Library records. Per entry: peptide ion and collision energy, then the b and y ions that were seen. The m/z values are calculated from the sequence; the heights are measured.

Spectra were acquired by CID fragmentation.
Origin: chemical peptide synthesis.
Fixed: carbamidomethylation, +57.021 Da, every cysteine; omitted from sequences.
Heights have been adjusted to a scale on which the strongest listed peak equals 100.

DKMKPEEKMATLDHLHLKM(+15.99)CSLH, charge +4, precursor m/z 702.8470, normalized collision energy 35
1154.581[7] (y9+)
1153.558[14] (y19++)
1073.561[3] (b18++)
1041.497[13] (y8+)
1040.510[3] (y17++)
1009.514[9] (b17++)
986.498[13] (b8+)
975.989[9] (y16++)
952.971[7] (b16++)
911.942[81] (y15++)
904.438[13] (y7+)
898.451[4] (y22+++)
884.442[17] (b15++)
858.403[23] (b7+)
855.753[79] (y21+++)
847.409[37] (b21+++)
846.421[79] (y14++)
827.900[7] (b14++)
818.398[6] (b20+++)
812.073[69] (y20+++)
810.903[49] (y13++)
791.354[23] (y6+)
769.375[100] (y19+++)
765.055[3] (b19+++)
760.379[29] (y12++)
759.371[34] (b13++)
737.024[3] (y18+++)
729.360[33] (b6+)
716.043[9] (b18+++)
703.837[1] (y11++)
663.259[11] (y5+)
650.995[13] (y16+++)
646.324[37] (y10++)
645.315[13] (b11++)
635.650[13] (b16+++)
600.317[3] (b5+)
594.791[9] (b10++)
589.964[3] (b15+++)
577.794[9] (y9++)
564.617[3] (y14+++)
559.273[13] (b9++)
552.269[4] (b14+++)
540.938[6] (y13+++)
521.252[19] (y8++)
516.224[4] (y4+)
503.265[11] (b4+)
493.752[11] (b8++)
469.560[1] (y11+++)
468.240[1] (b12+++)
452.723[4] (y7++)
375.170[14] (b3+)
356.193[4] (y3+)
269.161[1] (y2+)
244.129[6] (b2+)

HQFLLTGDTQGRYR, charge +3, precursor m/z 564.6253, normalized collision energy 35
912.457[5] (b8+)
780.411[3] (y6+)
777.905[62] (y13++)
759.378[1] (b13++)
713.875[100] (y12++)
677.847[1] (b12++)
640.341[9] (y11++)
639.361[2] (b5+)
583.799[7] (y10++)
527.257[7] (y9++)
526.277[2] (b4+)
507.256[1] (b9++)
476.733[3] (y8++)
413.193[2] (b3+)
390.709[22] (y6++)
266.125[8] (b2+)
247.645[3] (y3++)

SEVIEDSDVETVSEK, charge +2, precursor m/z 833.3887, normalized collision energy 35
1519.665[2] (b14+)
1449.696[7] (y13+)
1390.622[3] (b13+)
1350.627[44] (y12+)
1303.590[24] (b12+)
1237.543[100] (y11+)
1204.522[9] (b11+)
1108.500[79] (y10+)
1103.474[19] (b10+)
993.474[38] (y9+)
974.431[27] (b9+)
906.441[26] (y8+)
875.363[12] (b8+)
791.415[20] (y7+)
789.873[3] (y14++)
760.336[11] (b7+)
725.351[36] (y13++)
692.346[55] (y6+)
675.817[10] (y12++)
673.304[13] (b6+)
619.275[2] (y11++)
563.304[36] (y5+)
558.277[16] (b5+)
497.240[1] (y9++)
462.256[12] (y4+)
429.234[21] (b4+)
363.187[63] (y3+)
316.150[34] (b3+)
276.155[2] (y2+)

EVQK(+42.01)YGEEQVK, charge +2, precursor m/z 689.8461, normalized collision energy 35
1232.579[16] (b10+)
1150.574[5] (y9+)
1133.511[6] (b9+)
1022.515[31] (y8+)
1005.452[5] (b8+)
876.410[6] (b7+)
852.410[100] (y7+)
747.367[3] (b6+)
689.346[1] (y6+)
632.325[12] (y5+)
625.325[1] (y10++)
575.791[62] (y9++)
567.259[22] (b9++)
527.282[14] (b4+)
511.761[6] (y8++)
503.282[31] (y4+)
426.709[4] (y7++)
374.240[10] (y3+)
357.177[9] (b3+)
246.181[6] (y2+)

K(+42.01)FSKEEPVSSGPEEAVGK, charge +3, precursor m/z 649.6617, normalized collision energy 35
1218.600[5] (b11+)
1161.579[3] (b10+)
1156.584[1] (y12+)
1074.547[9] (b9+)
1059.532[4] (y11+)
987.515[33] (b8+)
960.463[83] (y10+)
900.936[2] (b17++)
888.936[5] (y17++)
888.446[4] (b7+)
873.431[49] (y9+)
872.425[35] (b16++)
822.891[10] (b15++)
815.402[18] (y16++)
791.393[27] (b6+)
787.373[35] (b14++)
786.399[56] (y8+)
771.886[2] (y15++)
729.378[63] (y7+)
722.851[5] (b13++)
662.351[3] (b5+)
643.317[10] (y13++)
632.325[16] (y6+)
609.804[38] (b11++)
581.293[13] (b10++)
578.796[44] (y12++)
537.777[40] (b9++)
533.308[2] (b4+)
503.282[6] (y5+)
494.261[100] (b8++)
480.735[70] (y10++)
444.727[59] (b7++)
437.219[15] (y9++)
405.213[3] (b3+)
396.200[3] (b6++)
393.703[14] (y8++)
374.240[6] (y4+)
365.193[29] (y7++)
318.181[6] (b2+)
303.203[3] (y3+)
204.134[6] (y2+)

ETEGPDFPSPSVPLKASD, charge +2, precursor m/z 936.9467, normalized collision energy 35
1642.796[3] (y16+)
1513.753[5] (y15+)
1456.732[4] (y14+)
1453.685[3] (b14+)
1359.679[1] (y13+)
1244.652[49] (y12+)
1243.548[42] (b12+)
1144.479[2] (b11+)
1097.584[52] (y11+)
1000.531[4] (y10+)
960.395[5] (b9+)
913.499[22] (y9+)
873.362[2] (b8+)
872.425[3] (y17++)
870.428[17] (b17++)
826.912[13] (b16++)
821.902[35] (y16++)
816.446[1] (y8+)
776.310[11] (b7+)
757.380[35] (y15++)
729.414[15] (y7+)
728.870[8] (y14++)
630.346[100] (y6+)
629.241[6] (b6+)
420.209[7] (y4+)
417.162[1] (b4+)
360.140[1] (b3+)

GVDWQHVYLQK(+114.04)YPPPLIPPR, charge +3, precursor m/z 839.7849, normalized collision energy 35
1631.797[15] (b12+)
1468.733[2] (b11+)
1419.811[1] (y11+)
1291.752[1] (y10+)
1226.595[24] (b10+)
1172.118[1] (b19++)
1123.591[9] (b18++)
1098.537[15] (b9+)
1075.065[37] (b17++)
1049.614[11] (y9+)
1030.576[1] (y16++)
1018.523[4] (b16++)
985.453[17] (b8+)
966.546[4] (y15++)
961.981[2] (b15++)
913.455[1] (b14++)
898.017[1] (y14++)
886.551[100] (y8+)
864.928[6] (b13++)
822.389[18] (b7+)
816.402[68] (b12++)
789.498[20] (y7+)
766.951[5] (y12++)
734.870[13] (b11++)
723.321[3] (b6+)
710.409[4] (y11++)
692.445[11] (y6+)
646.380[2] (y10++)
613.801[3] (b10++)
595.393[2] (y5+)
586.262[1] (b5+)
525.311[4] (y9++)
482.309[5] (y4+)
458.203[1] (b4+)
443.779[43] (y8++)
395.253[7] (y7++)
369.224[13] (y3+)
346.726[5] (y6++)

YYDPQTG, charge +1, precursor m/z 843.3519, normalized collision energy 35
768.320[87] (b6+)
680.289[5] (y6+)
667.272[42] (b5+)
539.214[1] (b4+)
517.225[48] (y5+)
442.161[19] (b3+)
402.198[100] (y4+)
327.134[7] (b2+)
305.146[2] (y3+)

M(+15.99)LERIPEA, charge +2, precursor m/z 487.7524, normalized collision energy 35
885.450[3] (b7+)
827.462[1] (y7+)
756.407[2] (b6+)
714.378[17] (y6+)
659.354[85] (b5+)
585.336[6] (y5+)
546.270[6] (b4+)
443.229[100] (b7++)
429.234[16] (y4+)
414.235[5] (y7++)
390.169[6] (b3+)
378.707[12] (b6++)
357.693[1] (y6++)
330.181[4] (b5++)
316.150[79] (y3+)
261.127[7] (b2+)
219.098[2] (y2+)

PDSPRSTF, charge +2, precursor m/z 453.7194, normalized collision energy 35
809.379[30] (y7+)
741.353[17] (b7+)
694.352[100] (y6+)
640.305[4] (b6+)
607.320[44] (y5+)
553.273[2] (b5+)
510.267[3] (y4+)
405.193[8] (y7++)
397.172[13] (b4+)
371.180[33] (b7++)
354.166[3] (y3+)
347.680[5] (y6++)
320.656[2] (b6++)
304.164[3] (y5++)
300.119[21] (b3+)
277.140[4] (b5++)
267.134[5] (y2+)
255.637[1] (y4++)
213.087[55] (b2+)
166.086[25] (y1+)

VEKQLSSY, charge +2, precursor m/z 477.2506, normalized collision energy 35
854.425[13] (y7+)
772.420[28] (b7+)
725.383[100] (y6+)
685.388[27] (b6+)
598.356[42] (b5+)
597.288[8] (y5+)
485.272[4] (b4+)
469.229[16] (y4+)
427.716[1] (y7++)
386.714[7] (b7++)
357.213[5] (b3+)
356.145[24] (y3+)
269.113[27] (y2+)
229.118[36] (b2+)
182.081[29] (y1+)